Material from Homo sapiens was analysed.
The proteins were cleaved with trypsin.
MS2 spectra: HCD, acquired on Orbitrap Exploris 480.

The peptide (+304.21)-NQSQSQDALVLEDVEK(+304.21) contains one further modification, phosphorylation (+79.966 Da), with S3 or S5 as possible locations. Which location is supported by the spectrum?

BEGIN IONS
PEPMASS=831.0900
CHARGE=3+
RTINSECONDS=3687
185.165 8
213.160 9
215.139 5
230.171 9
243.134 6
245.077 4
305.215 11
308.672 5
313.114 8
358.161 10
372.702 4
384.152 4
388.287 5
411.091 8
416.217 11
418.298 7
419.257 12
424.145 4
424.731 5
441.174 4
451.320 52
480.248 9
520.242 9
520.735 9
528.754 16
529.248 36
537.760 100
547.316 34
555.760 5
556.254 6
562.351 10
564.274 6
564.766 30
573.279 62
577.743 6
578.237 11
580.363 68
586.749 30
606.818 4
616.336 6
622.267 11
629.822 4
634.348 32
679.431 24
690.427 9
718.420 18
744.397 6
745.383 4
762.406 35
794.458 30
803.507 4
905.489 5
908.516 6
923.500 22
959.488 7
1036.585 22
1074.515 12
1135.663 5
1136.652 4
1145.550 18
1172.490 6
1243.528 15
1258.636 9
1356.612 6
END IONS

Modified at S5: (+304.21)-NQSQS(+79.97)QDALVLEDVEK(+304.21). What is seen for b3 at 634.348 and b4 at 762.406 fits S5 and does not fit S3.

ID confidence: 98%
Labelled peaks:
- y1, 451.320
- y2, 580.363
- y3, 679.431
- y4, 794.458
- y5, 923.500
- y6, 1036.585
- y7, 1135.663
- b1, 419.257
- b2, 547.316
- b3, 634.348
- b4, 762.406
- b7, 1172.490
- b8, 1243.528
- b9, 1356.612
- y2-H2O, 562.351
- y5-H2O, 905.489
- b3-H2O, 616.336
- b4-H2O, 744.397
- b4-NH3, 745.383
- b6-H3PO4, 959.488
- b7-H3PO4, 1074.515
- b8-H3PO4, 1145.550
- b9-H3PO4, 1258.636
- internal-LV-CO, 185.165
- internal-LV, 213.160
- internal-LE-CO, 215.139
- internal-LE, 243.134
- internal-ED, 245.077
- internal-LED, 358.161
- internal-S(+79.97)QD, 411.091
- whole tag, 305.215